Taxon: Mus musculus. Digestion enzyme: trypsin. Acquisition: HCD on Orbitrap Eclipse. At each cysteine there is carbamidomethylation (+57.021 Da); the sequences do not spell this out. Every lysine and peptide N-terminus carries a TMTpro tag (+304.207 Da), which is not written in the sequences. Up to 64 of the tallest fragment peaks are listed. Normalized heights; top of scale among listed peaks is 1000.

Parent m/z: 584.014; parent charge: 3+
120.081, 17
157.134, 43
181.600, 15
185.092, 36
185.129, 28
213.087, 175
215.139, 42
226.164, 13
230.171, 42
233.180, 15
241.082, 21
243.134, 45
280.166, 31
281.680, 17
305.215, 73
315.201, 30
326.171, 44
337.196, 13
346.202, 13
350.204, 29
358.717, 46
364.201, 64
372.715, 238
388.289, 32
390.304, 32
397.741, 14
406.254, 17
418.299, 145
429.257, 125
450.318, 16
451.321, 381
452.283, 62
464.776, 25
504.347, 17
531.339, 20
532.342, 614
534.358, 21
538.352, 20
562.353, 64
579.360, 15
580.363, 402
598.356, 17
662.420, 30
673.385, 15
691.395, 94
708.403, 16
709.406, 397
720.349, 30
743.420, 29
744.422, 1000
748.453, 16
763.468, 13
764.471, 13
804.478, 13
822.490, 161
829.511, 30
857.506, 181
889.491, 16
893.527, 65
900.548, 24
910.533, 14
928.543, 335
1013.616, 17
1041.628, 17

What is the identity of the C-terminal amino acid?
Lysine, symbol K.

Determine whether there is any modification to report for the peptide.
No, none to report.

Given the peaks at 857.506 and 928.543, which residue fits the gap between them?
The match is alanine (A): gap 71.037, residue mass 71.037.

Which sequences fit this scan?
INPDLALEEK - 99%

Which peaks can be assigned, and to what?
int(LA-CO) at 157.13 | int(PD-CO) at 185.09 | int(LA) at 185.13 | int(PD) at 213.09 | int(LE-CO) at 215.14 | y1++ at 226.16 | int(LE) at 243.13 | y2-H2O++ at 281.68 | cleaved tag at 305.22 | int(PDL) at 326.17 | y3-H2O++ at 346.20 | a1+ at 390.30 | b1+ at 418.30 | y1+ at 451.32 | a2+ at 504.35 | b2+ at 532.34 | y2-H2O+ at 562.35 | y2+ at 580.36 | y3-H2O+ at 691.40 | y3+ at 709.41 | b4+ at 744.42 | y4-H2O+ at 804.48 | y4+ at 822.49 | a5+ at 829.51 | b5+ at 857.51 | y5+ at 893.53 | a6+ at 900.55 | b6-H2O+ at 910.53 | b6+ at 928.54 | b7+ at 1041.63

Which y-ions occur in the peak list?
y1, y2, y3, y4 and y5.

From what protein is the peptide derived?
Stress-induced-phosphoprotein 1 (Stip1, Q60864), residues 355 to 364.